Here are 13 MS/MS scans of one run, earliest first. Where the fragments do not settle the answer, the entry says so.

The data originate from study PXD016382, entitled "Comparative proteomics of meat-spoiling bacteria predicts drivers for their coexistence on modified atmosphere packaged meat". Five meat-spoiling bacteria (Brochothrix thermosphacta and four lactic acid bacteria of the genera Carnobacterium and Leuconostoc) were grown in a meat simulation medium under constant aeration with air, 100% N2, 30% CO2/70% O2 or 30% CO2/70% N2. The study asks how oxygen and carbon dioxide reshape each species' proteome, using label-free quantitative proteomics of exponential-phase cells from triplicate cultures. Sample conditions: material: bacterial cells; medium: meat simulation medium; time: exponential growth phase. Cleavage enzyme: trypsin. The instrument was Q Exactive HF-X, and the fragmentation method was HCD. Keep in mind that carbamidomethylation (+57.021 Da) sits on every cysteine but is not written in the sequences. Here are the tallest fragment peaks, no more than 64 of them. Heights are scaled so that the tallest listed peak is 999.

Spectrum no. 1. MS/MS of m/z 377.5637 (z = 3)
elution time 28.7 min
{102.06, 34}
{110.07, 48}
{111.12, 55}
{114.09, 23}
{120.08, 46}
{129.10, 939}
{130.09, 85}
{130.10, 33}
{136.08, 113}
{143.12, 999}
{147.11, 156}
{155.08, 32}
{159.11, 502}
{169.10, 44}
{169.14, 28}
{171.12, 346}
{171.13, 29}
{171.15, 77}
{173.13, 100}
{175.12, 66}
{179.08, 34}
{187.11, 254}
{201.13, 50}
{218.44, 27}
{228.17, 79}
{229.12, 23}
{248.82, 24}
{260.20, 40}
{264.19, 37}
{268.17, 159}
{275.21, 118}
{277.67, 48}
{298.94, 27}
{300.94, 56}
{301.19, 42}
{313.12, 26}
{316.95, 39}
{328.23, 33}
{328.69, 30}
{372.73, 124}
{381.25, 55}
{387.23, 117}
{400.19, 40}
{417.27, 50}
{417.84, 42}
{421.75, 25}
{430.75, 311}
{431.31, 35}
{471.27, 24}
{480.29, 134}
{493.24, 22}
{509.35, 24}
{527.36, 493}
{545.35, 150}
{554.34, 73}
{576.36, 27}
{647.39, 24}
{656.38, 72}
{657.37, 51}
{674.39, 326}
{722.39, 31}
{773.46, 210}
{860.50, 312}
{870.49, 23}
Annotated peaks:
147.11  y1
275.21  y2
545.35  y5
674.39  y6
773.46  y7
387.23  y7 2+
860.50  y8
430.75  y8 2+
480.29  y9 2+
171.12  b2
129.10  y1-H2O
130.09  y1-NH3
656.38  y6-H2O
657.37  y6-NH3
328.69  y6-H2O 2+
421.75  y8-H2O 2+
143.12  a2
159.11  VS-CO internal
169.10  VS-H2O internal
187.11  VS internal
201.13  VE-CO internal
228.17  VK internal
229.12  VE internal
400.19  VENG internal
102.06  imm(E)
Candidate: AVVSVENGVKK isolated at M+1 - 0.99
Bonds covered: 7 of 10; Stretches of unproven order: A1-V2, N7-V9

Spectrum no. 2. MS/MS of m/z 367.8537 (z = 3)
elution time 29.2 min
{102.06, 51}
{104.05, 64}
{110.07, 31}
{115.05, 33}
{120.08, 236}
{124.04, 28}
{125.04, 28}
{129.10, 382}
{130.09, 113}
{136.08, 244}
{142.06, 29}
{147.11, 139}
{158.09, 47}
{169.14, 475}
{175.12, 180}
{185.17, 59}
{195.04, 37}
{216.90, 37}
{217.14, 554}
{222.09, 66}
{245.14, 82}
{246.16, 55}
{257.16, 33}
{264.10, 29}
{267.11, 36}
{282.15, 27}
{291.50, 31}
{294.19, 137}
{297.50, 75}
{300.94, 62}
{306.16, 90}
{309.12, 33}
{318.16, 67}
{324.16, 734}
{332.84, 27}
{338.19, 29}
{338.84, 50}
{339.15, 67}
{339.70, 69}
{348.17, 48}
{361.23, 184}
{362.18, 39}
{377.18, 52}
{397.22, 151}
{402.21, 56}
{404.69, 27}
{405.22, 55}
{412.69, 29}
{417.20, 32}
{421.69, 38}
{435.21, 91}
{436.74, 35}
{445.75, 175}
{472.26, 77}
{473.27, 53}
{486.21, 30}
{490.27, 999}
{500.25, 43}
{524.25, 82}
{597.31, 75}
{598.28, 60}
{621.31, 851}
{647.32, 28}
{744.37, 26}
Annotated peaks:
147.11  y1
294.19  y2
339.70  y5 2+
397.22  y6 2+
445.75  y7 2+
297.50  y7 3+
309.12  b3
404.69  b7 2+
129.10  y1-H2O
130.09  y1-NH3
405.22  y3-H2O
436.74  y7-H2O 2+
195.04  b2-NH3
362.18  p-NH3 3+
102.06  imm(E)
120.08  imm(F)
Candidate: NN(-17.03)PDRVEFK - 0.40; alternatively N(-17.03)NPDRVEFK - 0.30
The peaks do not settle the modification site.

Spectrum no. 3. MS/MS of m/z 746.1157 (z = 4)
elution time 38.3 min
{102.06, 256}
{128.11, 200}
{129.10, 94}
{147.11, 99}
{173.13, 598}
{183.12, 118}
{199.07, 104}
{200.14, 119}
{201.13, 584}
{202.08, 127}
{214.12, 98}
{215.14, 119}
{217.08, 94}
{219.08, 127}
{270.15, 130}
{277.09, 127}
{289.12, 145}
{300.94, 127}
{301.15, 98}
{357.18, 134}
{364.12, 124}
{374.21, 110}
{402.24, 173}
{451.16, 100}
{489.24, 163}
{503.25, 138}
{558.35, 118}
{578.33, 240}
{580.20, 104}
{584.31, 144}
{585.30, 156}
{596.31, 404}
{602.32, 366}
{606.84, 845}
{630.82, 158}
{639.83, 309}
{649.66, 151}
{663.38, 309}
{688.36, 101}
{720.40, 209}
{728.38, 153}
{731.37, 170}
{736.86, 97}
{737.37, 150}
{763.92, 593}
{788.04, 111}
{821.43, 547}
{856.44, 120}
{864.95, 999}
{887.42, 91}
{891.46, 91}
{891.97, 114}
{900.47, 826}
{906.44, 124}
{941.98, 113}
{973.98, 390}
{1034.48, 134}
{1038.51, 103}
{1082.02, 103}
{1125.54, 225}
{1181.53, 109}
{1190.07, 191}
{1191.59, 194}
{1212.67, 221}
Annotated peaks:
147.11  y1
402.24  y4
558.35  y5
578.33  y10 2+
1212.67  y11
606.84  y11 2+
663.38  y12 2+
720.40  y13 2+
763.92  y14 2+
821.43  y15 2+
864.95  y16 2+
900.47  y17 2+
973.98  y18 2+
649.66  y18 3+
1038.51  y19 2+
1082.02  y20 2+
1125.54  y21 2+
1190.07  y22 2+
201.13  b2
489.24  b5
602.32  b6
731.37  b7
1034.48  b10
129.10  y1-H2O
856.44  y16-NH3 2+
891.46  y17-H2O 2+
183.12  b2-H2O
270.15  b3-H2O
357.18  b4-H2O
584.31  b6-H2O
585.30  b6-NH3
887.42  b9-H2O
173.13  a2
199.07  ES-H2O internal
202.08  SN internal
217.08  ES internal
219.08  M(+15.99)A internal
277.09  EM(+15.99) internal
289.12  SSN internal
364.12  SEM(+15.99) internal
451.16  SSEM(+15.99) internal
102.06  imm(E)
891.97  y17-H2O 2+ isotope
Candidate: VTSSNIESSEM(+15.99)ASDSNIGPYSHLRPASK isolated at M+1 - 0.99
Bonds covered: 18 of 27; Stretches of unproven order: V1-T2, S3-N5, P19-L23, P25-S27

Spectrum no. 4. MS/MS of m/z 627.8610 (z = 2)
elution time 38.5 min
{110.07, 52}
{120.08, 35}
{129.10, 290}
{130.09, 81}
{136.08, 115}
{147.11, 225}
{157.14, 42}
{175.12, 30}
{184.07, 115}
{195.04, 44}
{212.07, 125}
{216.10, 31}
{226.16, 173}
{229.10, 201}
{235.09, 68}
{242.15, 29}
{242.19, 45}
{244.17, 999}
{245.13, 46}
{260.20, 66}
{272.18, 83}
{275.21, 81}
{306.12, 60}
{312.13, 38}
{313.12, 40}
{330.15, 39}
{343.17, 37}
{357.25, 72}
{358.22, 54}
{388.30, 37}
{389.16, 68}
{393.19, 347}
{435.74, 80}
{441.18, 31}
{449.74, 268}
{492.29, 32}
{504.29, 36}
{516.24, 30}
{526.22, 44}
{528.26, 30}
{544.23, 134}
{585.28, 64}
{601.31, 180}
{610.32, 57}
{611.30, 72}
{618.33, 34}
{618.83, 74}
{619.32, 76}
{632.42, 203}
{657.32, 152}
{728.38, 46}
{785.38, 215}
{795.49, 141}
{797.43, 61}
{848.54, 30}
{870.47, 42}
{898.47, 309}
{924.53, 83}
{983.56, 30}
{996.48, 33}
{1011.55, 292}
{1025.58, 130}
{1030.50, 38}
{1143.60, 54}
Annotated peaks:
147.11  y1
244.17  y2
357.25  y3
848.54  y7
235.09  b2
306.12  b3
544.23  b5
657.32  b6
785.38  b7
393.19  b7 2+
898.47  b8
449.74  b8 2+
1011.55  b9
129.10  y1-H2O
130.09  y1-NH3
226.16  y2-H2O
389.16  b4-H2O
526.22  b5-H2O
516.24  a5
870.47  a8
983.56  a9
242.15  IQ internal
110.07  imm(H)
Candidate: HN(-17.03)ATHIQIIPK - 0.70

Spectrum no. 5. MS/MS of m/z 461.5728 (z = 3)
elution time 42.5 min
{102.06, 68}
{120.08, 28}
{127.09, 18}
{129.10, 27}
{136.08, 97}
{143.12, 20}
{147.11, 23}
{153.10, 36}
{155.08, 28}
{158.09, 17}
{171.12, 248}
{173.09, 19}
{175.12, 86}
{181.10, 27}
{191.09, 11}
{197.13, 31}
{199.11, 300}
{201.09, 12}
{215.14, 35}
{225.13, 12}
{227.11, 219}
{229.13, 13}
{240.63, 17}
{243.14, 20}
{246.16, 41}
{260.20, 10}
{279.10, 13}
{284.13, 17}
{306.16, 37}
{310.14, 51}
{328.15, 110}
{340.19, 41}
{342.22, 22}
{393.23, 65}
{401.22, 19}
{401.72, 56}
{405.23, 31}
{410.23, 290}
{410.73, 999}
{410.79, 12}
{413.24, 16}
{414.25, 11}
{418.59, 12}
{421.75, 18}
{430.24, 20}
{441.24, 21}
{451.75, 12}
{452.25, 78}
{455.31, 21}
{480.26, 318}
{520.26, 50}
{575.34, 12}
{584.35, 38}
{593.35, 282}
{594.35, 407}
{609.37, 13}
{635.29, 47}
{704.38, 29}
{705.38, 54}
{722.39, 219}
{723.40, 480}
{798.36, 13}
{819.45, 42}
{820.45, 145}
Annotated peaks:
175.12  y1
306.16  y2
405.23  y3
520.26  y4
635.29  y5
798.36  y6
342.22  b3
455.31  b4
584.35  b5
158.09  y1-NH3
102.06  imm(E)
136.08  imm(Y)
Candidate: KNVLEYDDVMR isolated at M+1 - 0.90
Bonds covered: 8 of 10; Stretches of unproven order: K1-V3

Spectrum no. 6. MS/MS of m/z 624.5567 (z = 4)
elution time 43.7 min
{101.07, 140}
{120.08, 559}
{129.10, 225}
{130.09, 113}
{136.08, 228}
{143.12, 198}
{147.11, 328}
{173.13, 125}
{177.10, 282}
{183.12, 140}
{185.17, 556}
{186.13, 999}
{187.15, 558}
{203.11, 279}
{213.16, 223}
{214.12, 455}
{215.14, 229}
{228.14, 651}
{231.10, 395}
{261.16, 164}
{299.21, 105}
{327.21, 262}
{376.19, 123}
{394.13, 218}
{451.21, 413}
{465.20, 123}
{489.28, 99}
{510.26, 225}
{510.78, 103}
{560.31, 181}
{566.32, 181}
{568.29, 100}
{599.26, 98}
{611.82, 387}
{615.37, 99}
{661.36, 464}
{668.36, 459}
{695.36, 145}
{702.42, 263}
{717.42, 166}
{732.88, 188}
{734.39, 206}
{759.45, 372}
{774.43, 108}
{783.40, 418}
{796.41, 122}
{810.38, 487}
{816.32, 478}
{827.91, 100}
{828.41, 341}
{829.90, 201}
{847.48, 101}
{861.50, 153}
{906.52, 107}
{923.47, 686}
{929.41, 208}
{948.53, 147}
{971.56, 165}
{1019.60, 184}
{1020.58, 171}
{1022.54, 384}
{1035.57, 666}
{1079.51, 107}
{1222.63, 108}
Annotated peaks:
147.11  y1
702.42  y6
759.45  y7
906.52  y8
510.78  y9 2+
568.29  y10 2+
1222.63  y11
611.82  y11 2+
668.36  y12 2+
732.88  y13 2+
783.40  y14 2+
599.26  b5
816.32  b7
929.41  b8
465.20  b8 2+
129.10  y1-H2O
130.09  y1-NH3
177.10  a2
101.07  imm(Q)
120.08  imm(F)
Candidate: GFQHECGITELSDNFGPTTQKK isolated at M+1 - 0.99
Bonds covered: 12 of 21; Stretches of unproven order: G1-E5, C6-G7, P17-K21

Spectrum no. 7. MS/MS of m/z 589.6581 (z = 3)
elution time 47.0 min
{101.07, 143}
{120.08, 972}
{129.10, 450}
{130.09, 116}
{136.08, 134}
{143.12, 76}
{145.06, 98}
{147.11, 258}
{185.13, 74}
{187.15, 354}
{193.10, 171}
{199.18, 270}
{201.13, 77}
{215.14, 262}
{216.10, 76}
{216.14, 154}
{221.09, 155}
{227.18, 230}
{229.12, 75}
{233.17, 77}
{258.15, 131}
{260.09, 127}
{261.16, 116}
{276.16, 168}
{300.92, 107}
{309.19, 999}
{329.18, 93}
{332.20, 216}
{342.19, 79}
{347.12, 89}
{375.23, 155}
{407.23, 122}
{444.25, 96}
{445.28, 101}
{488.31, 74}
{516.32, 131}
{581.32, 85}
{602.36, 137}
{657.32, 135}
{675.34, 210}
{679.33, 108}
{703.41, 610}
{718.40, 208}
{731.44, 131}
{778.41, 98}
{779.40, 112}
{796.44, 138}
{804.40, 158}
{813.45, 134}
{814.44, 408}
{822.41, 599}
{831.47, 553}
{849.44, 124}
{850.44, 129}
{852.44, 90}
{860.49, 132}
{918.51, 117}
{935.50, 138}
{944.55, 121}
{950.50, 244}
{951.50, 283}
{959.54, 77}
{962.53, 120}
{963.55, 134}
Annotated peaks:
147.11  y1
276.16  y2
375.23  y3
488.31  y4
602.36  y5
703.41  y6
831.47  y7
944.55  y8
216.14  b2
444.25  b4
675.34  b7
822.41  b8
935.50  b9
129.10  y1-H2O
130.09  y1-NH3
258.15  y2-H2O
813.45  y7-H2O
814.44  y7-NH3
407.23  y7-H2O 2+
581.32  y10-NH3 2+
657.32  b7-H2O
804.40  b8-H2O
145.06  SG internal
201.13  LD-CO internal
216.10  TN internal
229.12  LD internal
260.09  DSG internal
347.12  DSGS internal
101.07  imm(Q)
120.08  imm(F)
Candidate: SKLDSGSFLQTNLVEK isolated at M+1 - 0.99
Bonds covered: 11 of 15; Stretches of unproven order: S1-K2, L3-D4, S5-S7

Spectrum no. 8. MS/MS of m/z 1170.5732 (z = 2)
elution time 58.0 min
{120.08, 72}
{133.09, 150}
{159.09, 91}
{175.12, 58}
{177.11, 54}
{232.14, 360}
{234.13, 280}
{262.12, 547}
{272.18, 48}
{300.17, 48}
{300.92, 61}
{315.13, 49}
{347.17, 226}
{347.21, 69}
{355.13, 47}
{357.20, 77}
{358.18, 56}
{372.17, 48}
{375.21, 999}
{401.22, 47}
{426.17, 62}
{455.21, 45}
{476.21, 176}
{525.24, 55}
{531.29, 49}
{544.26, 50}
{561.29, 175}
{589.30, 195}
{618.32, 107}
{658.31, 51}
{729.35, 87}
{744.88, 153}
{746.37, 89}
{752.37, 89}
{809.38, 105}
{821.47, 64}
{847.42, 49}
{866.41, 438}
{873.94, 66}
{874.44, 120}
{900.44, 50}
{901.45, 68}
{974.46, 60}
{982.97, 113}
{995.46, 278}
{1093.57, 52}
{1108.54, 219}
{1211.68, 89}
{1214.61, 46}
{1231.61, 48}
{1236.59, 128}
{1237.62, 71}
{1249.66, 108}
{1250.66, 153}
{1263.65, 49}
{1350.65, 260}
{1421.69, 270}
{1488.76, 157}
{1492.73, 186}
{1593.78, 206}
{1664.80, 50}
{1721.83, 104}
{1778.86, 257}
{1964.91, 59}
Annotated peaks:
175.12  y1
232.14  y2
347.17  y3
476.21  y4
589.30  y5
752.37  y6
809.38  y7
866.41  y8
995.46  y9
1108.54  y10
1236.59  y11
1350.65  y12
1421.69  y13
1492.73  y14
1593.78  y15
1664.80  y16
1721.83  y17
1778.86  y18
1964.91  y19
982.97  y19 2+
262.12  b2
375.21  b3
561.29  b4
618.32  b5
746.37  b7
847.42  b8
1231.61  b12
974.46  y19-NH3 2+
357.20  b3-H2O
358.18  b3-NH3
544.26  b4-NH3
658.31  b6-NH3
729.35  b7-NH3
900.44  b9-H2O
901.45  b9-NH3
234.13  a2
347.21  a3
300.17  LW internal
120.08  imm(F)
159.09  imm(W)
Candidate: NFLWGGATAANQLEGGYLEDGR isolated at M+1 - 0.99
Bonds covered: 20 of 21; Stretches of unproven order: N1-F2

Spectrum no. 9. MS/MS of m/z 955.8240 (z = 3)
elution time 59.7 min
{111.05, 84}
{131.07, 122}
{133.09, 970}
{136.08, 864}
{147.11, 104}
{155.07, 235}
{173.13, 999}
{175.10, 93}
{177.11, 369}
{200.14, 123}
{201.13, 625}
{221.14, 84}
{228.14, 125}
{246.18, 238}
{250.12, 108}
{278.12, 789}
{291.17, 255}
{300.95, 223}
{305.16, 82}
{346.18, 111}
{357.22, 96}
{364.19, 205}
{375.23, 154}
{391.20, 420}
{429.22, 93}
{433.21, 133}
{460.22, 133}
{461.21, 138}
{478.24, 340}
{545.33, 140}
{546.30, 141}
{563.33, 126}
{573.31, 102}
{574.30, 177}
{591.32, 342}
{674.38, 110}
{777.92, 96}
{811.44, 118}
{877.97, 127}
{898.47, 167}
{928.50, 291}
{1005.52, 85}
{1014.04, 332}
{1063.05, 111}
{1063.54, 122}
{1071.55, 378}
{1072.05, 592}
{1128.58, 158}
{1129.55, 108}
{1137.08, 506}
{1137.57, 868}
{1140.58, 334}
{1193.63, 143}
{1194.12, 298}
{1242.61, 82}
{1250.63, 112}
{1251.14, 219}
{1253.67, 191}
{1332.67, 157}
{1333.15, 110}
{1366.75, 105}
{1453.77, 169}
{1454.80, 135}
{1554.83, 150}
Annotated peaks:
147.11  y1
246.18  y2
375.23  y3
545.33  y5
674.38  y6
811.44  y7
898.47  y8
1140.58  y10
1253.67  y11
1366.75  y12
1453.77  y13
1554.83  y14
777.92  y14 2+
877.97  y16 2+
928.50  y17 2+
1014.04  y19 2+
1071.55  y20 2+
1137.08  y21 2+
1193.63  y22 2+
1250.63  y23 2+
201.13  b2
364.19  b3
478.24  b4
591.32  b5
357.22  y3-H2O
1005.52  y19-NH3 2+
346.18  b3-H2O
460.22  b4-H2O
461.21  b4-NH3
573.31  b5-H2O
574.30  b5-NH3
173.13  a2
200.14  NL-CO internal
228.14  NL internal
250.12  YN-CO internal
278.12  YN internal
391.20  IYN internal
136.08  imm(Y)
1072.05  y20 2+ isotope
1194.12  y22 2+ isotope
1251.14  y23 2+ isotope
Candidate: SIYNLMDGNTSLTSLINQSHEGIEVK isolated at M+2 - 0.99
Bonds covered: 20 of 25; Stretches of unproven order: S1-I2, G8-N9, S11-L12, N17-Q18, G22-I23

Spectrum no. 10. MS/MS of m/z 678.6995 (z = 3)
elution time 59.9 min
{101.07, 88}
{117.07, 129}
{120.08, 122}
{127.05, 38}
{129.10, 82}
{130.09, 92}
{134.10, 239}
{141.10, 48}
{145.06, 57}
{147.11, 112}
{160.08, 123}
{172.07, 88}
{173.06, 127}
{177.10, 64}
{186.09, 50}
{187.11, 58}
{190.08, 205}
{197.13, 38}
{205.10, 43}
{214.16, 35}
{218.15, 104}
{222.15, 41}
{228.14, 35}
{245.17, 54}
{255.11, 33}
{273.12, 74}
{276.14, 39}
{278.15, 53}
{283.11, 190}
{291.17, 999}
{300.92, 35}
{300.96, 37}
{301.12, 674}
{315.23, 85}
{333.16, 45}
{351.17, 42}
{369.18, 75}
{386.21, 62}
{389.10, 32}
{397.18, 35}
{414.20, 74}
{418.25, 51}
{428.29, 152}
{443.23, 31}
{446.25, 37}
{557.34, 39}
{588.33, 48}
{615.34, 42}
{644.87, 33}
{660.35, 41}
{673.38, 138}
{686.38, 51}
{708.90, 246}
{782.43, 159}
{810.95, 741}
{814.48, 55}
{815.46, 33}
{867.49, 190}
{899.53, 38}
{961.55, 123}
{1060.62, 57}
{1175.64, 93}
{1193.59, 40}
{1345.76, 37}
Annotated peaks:
147.11  y1
218.15  y2
428.29  y4
557.34  y5
686.38  y6
814.48  y7
961.55  y8
1060.62  y9
1175.64  y10
588.33  y10 2+
644.87  y11 2+
1345.76  y12
673.38  y12 2+
708.90  y13 2+
782.43  y14 2+
810.95  y15 2+
867.49  y16 2+
173.06  b2
301.12  b3
414.20  b4
129.10  y1-H2O
130.09  y1-NH3
283.11  b3-H2O
397.18  b4-NH3
145.06  a2
273.12  a3
386.21  a4
177.10  GF-CO internal
186.09  GQ internal
205.10  GF internal
276.14  GFA internal
333.16  GFAG internal
446.25  QIGF internal
101.07  imm(Q)
120.08  imm(F)
Candidate: N(+0.98)GQIGFAGLDVFKEEPLAK - 0.95
Precursor error: +14.6 ppm; Bonds covered: 16 of 18; Stretches of unproven order: N1-G2, P16-L17

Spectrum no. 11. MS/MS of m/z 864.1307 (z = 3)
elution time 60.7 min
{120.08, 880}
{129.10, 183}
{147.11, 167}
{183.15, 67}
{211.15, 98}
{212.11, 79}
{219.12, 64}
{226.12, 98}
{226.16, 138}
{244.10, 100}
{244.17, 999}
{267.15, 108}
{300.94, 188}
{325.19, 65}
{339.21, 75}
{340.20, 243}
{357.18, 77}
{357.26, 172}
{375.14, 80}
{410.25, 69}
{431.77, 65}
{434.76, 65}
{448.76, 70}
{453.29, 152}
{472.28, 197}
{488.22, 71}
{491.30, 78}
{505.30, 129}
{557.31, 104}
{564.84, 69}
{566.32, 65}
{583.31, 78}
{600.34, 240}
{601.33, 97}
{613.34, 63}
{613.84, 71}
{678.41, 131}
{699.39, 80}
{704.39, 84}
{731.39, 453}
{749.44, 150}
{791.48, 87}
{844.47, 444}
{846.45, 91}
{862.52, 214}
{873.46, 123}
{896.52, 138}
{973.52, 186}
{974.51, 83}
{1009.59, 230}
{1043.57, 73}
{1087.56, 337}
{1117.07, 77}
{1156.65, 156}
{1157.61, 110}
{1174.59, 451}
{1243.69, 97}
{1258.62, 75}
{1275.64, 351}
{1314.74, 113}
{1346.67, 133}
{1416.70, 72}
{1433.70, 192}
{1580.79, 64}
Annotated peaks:
147.11  y1
244.17  y2
357.26  y3
472.28  y4
600.34  y5
731.39  y6
844.47  y7
973.52  y8
1087.56  y9
1174.59  y10
1275.64  y11
1346.67  y12
1433.70  y13
1580.79  y14
211.15  b2
325.19  b3
453.29  b4
678.41  b6
791.48  b7
862.52  b8
431.77  b8 2+
1009.59  b9
505.30  b9 2+
1243.69  b11
1314.74  b12
873.46  b16 2+
1117.07  b20 2+
129.10  y1-H2O
226.16  y2-H2O
583.31  y5-NH3
1258.62  y11-NH3
613.34  b11-H2O 2+
613.84  b11-NH3 2+
699.39  b13-H2O 2+
183.15  a2
212.11  PN internal
219.12  AF internal
226.12  PQ internal
244.10  NE internal
339.21  PQL internal
340.20  PNK internal
357.18  NEL internal
375.14  MQD internal
410.25  PQLA internal
704.39  PQLAFF internal
120.08  imm(F)
Candidate: IPNKPQLAFFSATSNELMQDLPK isolated at M+1 - 0.99
Bonds covered: 20 of 22; Stretches of unproven order: I1-P2, P5-Q6

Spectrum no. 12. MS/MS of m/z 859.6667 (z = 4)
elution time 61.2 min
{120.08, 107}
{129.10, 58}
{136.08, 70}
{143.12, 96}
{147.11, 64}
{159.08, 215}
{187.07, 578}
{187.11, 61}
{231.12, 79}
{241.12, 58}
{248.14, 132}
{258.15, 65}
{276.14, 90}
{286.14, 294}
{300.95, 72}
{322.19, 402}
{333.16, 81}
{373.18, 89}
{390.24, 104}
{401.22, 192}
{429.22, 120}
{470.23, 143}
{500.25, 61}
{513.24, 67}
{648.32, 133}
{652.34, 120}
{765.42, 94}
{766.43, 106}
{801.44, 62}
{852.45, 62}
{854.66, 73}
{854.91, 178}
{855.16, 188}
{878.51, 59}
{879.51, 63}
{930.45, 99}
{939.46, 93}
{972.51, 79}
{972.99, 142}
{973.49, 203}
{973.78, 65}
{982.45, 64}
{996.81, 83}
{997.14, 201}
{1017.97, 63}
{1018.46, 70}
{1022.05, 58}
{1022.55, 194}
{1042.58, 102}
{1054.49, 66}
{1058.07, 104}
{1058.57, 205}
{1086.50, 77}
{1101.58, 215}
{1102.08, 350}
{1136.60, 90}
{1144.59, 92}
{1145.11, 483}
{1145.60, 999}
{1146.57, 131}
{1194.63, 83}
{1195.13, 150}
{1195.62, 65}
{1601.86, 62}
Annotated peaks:
322.19  y2
276.14  y5 2+
648.32  y6
939.46  y9
470.23  y9 2+
1054.49  y10
982.45  y18 2+
1017.97  y19 2+
1086.50  y20 2+
996.81  y28 3+
429.22  b4-H2O
500.25  b5-H2O
930.45  b9-H2O
854.91  p-H2O 4+
855.16  p-NH3 4+
286.14  LDG internal
120.08  imm(F)
136.08  imm(Y)
997.14  y28 3+ isotope
Candidate: EFGIAEGLMTTIHAYTGDQMTLDGPHPGGDFR isolated at M+1 - 0.90
Bonds covered: 9 of 31; Stretches of unproven order: E1-I4, A5-I12, Y15-L22, G24-H26, G28-D30, F31-R32

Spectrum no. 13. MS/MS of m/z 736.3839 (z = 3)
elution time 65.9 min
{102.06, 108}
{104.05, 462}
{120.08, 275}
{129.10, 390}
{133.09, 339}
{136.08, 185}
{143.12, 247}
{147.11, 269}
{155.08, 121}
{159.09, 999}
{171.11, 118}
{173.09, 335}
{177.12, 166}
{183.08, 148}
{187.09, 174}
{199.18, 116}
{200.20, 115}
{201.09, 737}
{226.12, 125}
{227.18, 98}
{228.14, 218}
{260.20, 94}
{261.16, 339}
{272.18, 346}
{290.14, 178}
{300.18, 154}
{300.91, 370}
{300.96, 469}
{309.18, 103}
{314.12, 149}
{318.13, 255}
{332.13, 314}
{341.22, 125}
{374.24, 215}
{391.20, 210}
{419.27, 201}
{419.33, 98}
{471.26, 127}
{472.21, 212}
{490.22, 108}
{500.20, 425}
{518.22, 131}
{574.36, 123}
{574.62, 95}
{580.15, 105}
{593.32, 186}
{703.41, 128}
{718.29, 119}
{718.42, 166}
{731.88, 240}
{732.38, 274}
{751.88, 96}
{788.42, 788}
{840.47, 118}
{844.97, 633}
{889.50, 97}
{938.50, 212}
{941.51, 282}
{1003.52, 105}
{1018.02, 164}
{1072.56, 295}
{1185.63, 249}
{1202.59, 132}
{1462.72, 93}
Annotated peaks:
147.11  y1
261.16  y2
374.24  y3
574.36  y5
703.41  y6
840.47  y7
941.51  y8
471.26  y8 2+
1072.56  y9
1185.63  y10
593.32  y10 2+
731.88  y12 2+
788.42  y13 2+
844.97  y14 2+
1003.52  y16 2+
201.09  b2
332.13  b3
518.22  b4
129.10  y1-H2O
183.08  b2-H2O
314.12  b3-H2O
500.20  b4-H2O
102.06  a1
173.09  a2
490.22  a4
199.18  IL-CO internal
227.18  IL internal
228.14  LN internal
272.18  WI-CO internal
290.14  MW-CO internal
300.18  WI internal
318.13  MW internal
341.22  ILN internal
391.20  LNY internal
104.05  imm(M)
136.08  imm(Y)
159.09  imm(W)
732.38  y12 2+ isotope
Candidate: EAMWILNYLMTHETVLNK isolated at M+1 - 0.99
Bonds covered: 14 of 17; Stretches of unproven order: E1-A2, N7-Y8, T14-V15